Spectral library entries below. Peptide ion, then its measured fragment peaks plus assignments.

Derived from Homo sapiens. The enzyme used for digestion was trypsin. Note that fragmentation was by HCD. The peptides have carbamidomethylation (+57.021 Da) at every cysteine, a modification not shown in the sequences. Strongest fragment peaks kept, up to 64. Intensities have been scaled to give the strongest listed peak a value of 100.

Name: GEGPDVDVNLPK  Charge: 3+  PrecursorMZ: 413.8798
102.056,14 Imm-E
115.087,5
120.081,10
124.040,7
127.087,16 GP-CO internal
129.103,34 y1-H2O
130.087,24 y1-NH3
136.076,5
141.066,21
143.082,5
143.118,5
147.113,38 y1
155.082,13 GP internal
159.077,26 a2
173.129,5
187.072,24 b2
187.108,20 DV-CO internal
198.124,5
200.140,8
201.124,5
213.088,21 PD internal
214.120,8 VN internal
215.103,11 DV internal
215.139,7
226.155,17 y2-H2O
240.135,4
244.095,7 b3
244.166,100 y2
258.146,12
260.198,5
270.109,60 GPD internal
276.156,7
312.156,4 PDV internal
329.147,17 DVN internal
341.183,11
341.818,6
347.193,9
357.250,14 y3
381.140,4
404.217,4
405.161,4
410.167,6
418.231,17
427.183,7 PDVD internal
438.163,18 b5-H2O
448.197,9
454.268,7 y4-NH3
455.684,4
456.173,17 b5
470.707,9
471.294,32 y4
484.208,7
512.226,12
526.223,33
538.242,5
555.239,6 b6
560.256,5
568.768,27
570.361,20 y5
652.258,5 b7-H2O
668.362,5 y6-NH3
670.276,6 b7
685.390,31 y6
899.478,5 y8
Certainty: 99%

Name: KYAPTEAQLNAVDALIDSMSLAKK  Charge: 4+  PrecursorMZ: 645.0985
101.071,39 Imm-Q
102.055,45 Imm-E
104.053,26 Imm-M
110.071,26
120.080,100
129.102,87 y1-H2O
130.049,11
130.064,13
130.086,15 y1-NH3
135.122,59
136.075,60 Imm-Y
141.102,11
143.117,24 AV-CO internal
147.112,25 y1
153.132,16
155.117,12
157.132,11
158.091,21 NA-CO internal
159.076,11 DA-CO internal
159.091,20
171.112,18 AV internal
173.128,16 SL-CO internal
186.086,24 NA internal
187.071,16 DA internal
197.127,14
199.107,16 PT internal
199.179,27
200.102,27 AQ internal
200.138,12 AK internal
201.122,23 SL internal
215.102,11 VD internal
215.138,13
228.133,30 LN internal
275.206,12 y2
285.154,20 NAV internal
286.137,26 AVD internal
299.171,18 LNA internal
300.156,13 DAL internal
328.149,14 PTE internal
336.669,19 b6-H2O²⁺
346.243,12 y3
353.216,14
363.201,32 b3
381.193,16 b7²⁺
399.180,12
527.241,15 PTEAQ internal
543.289,22 b5-H2O
546.359,13 y5
561.299,13 b5
588.836,11 y11²⁺
690.342,75 b6
695.879,21 y13²⁺
731.400,24 y14²⁺
761.378,27 b7
764.430,28 y7
778.410,13
788.419,39 y15²⁺
844.961,20 y16²⁺
879.455,46 y8
889.434,46 b8
992.538,44 y9
1105.618,16 y10
1176.657,11 y11
1291.688,26 y12
Certainty: 99%

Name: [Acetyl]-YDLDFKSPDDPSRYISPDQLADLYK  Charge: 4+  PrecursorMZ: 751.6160
101.071,11 Imm-Q
102.055,8
104.053,8
110.071,9
120.080,33 Imm-F
129.102,100 y1-H2O
130.086,15 y1-NH3
135.122,13
136.075,61 Imm-Y
147.112,22 y1
159.091,16
171.112,10
178.097,18
185.091,8 SP internal
201.122,7 IS internal
203.102,14
213.086,14 PD internal
231.096,9
233.091,6
251.101,11
276.169,13 FK internal
279.096,14
300.155,7 LAD internal
310.174,22 y2
321.118,18
328.112,7 PDD internal
341.144,8 PDQ internal
423.258,15 y3
434.201,9
447.208,14 b7-H2O²⁺
456.214,25 b7²⁺
525.223,7
531.775,10 y9²⁺
538.286,10 y4
549.227,63
609.321,20 y5
619.766,17 b10²⁺
638.310,18
668.300,9 PDDPSR internal
696.294,20 b5
713.321,7
722.407,12 y6
753.416,7
819.069,8 y21³⁺
824.387,18 b6
833.440,7 y7-NH3
834.441,8
850.464,8 y7
861.068,6 b22³⁺
874.453,8 y15-H2O²⁺
875.423,9
880.703,9
880.955,6
883.456,41 y15²⁺
898.433,7
916.441,6
940.969,9 y16²⁺
941.457,9
1001.575,10
1013.472,9
1031.479,7
1047.008,23 y18²⁺
1062.542,9 y9
1090.524,20 y19²⁺
Certainty: 90%